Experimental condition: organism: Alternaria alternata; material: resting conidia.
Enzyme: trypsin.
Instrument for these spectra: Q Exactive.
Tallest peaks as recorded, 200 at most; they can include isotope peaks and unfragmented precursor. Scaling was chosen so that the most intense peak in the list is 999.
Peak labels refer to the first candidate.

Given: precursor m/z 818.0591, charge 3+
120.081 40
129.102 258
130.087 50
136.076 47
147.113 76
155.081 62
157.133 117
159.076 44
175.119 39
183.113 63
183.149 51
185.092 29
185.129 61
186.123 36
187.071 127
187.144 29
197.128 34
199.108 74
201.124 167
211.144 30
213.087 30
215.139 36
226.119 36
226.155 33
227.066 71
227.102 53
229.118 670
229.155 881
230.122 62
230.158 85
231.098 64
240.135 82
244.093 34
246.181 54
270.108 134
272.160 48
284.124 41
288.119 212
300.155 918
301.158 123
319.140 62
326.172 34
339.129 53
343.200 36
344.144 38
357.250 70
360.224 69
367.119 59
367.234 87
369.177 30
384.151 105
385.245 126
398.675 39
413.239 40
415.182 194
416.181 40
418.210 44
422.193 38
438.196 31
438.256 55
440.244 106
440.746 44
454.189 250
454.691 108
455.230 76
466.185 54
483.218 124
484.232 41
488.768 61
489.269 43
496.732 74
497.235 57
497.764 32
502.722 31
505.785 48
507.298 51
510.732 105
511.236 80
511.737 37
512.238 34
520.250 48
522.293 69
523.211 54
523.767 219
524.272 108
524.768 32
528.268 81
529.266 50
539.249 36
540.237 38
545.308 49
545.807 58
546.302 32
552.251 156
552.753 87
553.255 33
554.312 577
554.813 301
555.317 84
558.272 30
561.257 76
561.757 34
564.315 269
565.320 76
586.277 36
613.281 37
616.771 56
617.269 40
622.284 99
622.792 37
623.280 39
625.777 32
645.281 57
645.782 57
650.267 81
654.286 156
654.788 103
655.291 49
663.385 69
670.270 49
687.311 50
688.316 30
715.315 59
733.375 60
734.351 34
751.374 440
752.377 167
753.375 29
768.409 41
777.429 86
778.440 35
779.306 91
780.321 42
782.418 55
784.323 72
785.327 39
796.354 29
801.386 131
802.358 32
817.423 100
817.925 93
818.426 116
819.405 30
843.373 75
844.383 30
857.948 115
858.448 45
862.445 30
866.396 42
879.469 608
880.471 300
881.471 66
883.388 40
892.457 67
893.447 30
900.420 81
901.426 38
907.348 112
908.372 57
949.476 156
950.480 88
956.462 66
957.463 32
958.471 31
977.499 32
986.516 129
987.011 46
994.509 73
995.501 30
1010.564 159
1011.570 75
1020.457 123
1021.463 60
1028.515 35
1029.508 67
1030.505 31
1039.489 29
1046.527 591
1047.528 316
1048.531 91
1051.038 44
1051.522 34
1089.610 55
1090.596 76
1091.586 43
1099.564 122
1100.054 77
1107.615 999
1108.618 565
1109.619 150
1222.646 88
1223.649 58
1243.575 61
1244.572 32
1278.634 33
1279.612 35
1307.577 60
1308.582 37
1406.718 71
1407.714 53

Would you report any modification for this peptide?
The answer is yes: oxidation on M3.

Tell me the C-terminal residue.
Lysine (K)

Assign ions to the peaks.
147.113 -> y1 | 246.181 -> y2 | 360.224 -> y3 | 507.298 -> y4 | 564.315 -> y5 | 663.385 -> y6 | 777.429 -> y7 | 892.457 -> y8 | 949.476 -> y9 | 1046.527 -> y10 | 523.767 -> y10^2 | 229.118 -> b2 | 650.267 -> b5 | 454.189 -> b7^2 | 1020.457 -> b8 | 510.732 -> b8^2 | 561.257 -> b9^2 | 625.777 -> b10^2 | 1307.577 -> b11 | 654.286 -> b11^2 | 129.102 -> y1-H2O | 130.087 -> y1-NH3 | 229.155 -> y2-NH3 | 343.200 -> y3-NH3 | 1028.515 -> y10-H2O | 1029.508 -> y10-NH3 | 893.447 -> y17-NH3^2 | 586.277 -> b5-CH4SO | 715.315 -> b6-CH4SO | 843.373 -> b7-CH4SO | 956.462 -> b8-CH4SO | 552.251 -> b9-H2O^2 | 616.771 -> b10-H2O^2 | 1243.575 -> b11-CH4SO | 645.281 -> b11-H2O^2 | 645.782 -> b11-NH3^2 | 201.124 -> a2 | 270.108 -> int PGD | 288.119 -> int TEG | 319.140 -> int GFN | 369.177 -> int VPGD | 384.151 -> int PGDN | 418.210 -> int NVGF | 483.218 -> int PGDNV | 120.081 -> imm(F) | 230.122 -> b2 13C | 230.158 -> y2-NH3 13C | 454.691 -> b7^2 13C | 511.236 -> b8^2 13C | 511.737 -> b8^2 13C2 | 512.238 -> b8^2 13C3 | 524.272 -> y10^2 13C | 524.768 -> y10^2 13C2 | 552.753 -> b9-H2O^2 13C | 553.255 -> b9-H2O^2 13C2 | 561.757 -> b9^2 13C | 565.320 -> y5 13C | 617.269 -> b10-H2O^2 13C | 654.788 -> b11^2 13C | 655.291 -> b11^2 13C2 | 844.383 -> b7-CH4SO 13C | 950.480 -> y9 13C | 957.463 -> b8-CH4SO 13C | 958.471 -> b8-CH4SO 13C2 | 1021.463 -> b8 13C | 1030.505 -> y10-NH3 13C | 1047.528 -> y10 13C | 1048.531 -> y10 13C2 | 1244.572 -> b11-CH4SO 13C | 1308.582 -> b11 13C

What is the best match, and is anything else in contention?
#1 VEM[Oxidation]HHEQLTEGVPGDNVGFNVK	0.95

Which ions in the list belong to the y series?
y1, y2, y3, y4, y5, y6, y7, y8, y9 and y10.